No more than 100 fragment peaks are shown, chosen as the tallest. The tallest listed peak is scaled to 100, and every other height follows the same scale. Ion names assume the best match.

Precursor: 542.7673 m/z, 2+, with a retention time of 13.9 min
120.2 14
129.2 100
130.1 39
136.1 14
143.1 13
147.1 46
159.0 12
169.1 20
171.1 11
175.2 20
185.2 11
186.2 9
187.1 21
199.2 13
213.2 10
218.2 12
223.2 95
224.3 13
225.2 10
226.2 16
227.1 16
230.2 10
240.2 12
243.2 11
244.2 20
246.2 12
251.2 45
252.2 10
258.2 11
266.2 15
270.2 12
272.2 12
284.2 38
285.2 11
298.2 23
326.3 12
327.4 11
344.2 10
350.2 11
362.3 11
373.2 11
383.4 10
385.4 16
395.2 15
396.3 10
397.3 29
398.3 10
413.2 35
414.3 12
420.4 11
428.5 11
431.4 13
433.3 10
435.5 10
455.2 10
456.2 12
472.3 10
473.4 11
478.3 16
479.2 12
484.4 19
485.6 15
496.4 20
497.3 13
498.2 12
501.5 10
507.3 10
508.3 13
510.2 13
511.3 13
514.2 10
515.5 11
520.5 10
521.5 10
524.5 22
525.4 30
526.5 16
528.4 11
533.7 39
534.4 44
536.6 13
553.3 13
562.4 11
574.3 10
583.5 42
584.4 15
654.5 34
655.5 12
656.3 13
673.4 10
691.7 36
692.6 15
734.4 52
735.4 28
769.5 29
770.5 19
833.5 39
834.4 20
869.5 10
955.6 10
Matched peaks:
ion	m/z
y1-18	129.2
y1	147.1
y5	583.5
p-18^2+	533.7
y2	284.2
b4-18	413.2
y6	654.5
y7	769.5
y3	397.3
b3-18	298.2
b2	187.1
y4	496.4
b2-18	169.1
y9^2+ or y4-18	478.3
y2-18	266.2
y5 isotope	584.4
y6 isotope	655.5
b4-18 isotope	414.3
y3 isotope	398.3
y9	955.6
Likeliest peptide: EGEDASVLHK (99%)
Mods: none
Molecular formula: C45H73N13O18
Calculated mass: 1083.5197 Da
Error: +0.4 ppm
Bond coverage: 9 of 9
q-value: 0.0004
Organism: Exaiptasia diaphana

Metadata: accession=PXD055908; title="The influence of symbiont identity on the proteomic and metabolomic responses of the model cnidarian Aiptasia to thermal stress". The biological source of the sample is Exaiptasia diaphana. The digesting enzyme was trypsin. Run on Orbitrap Fusion Lumos, fragmented with HCD. Fragment tolerance: 0.5 m/z.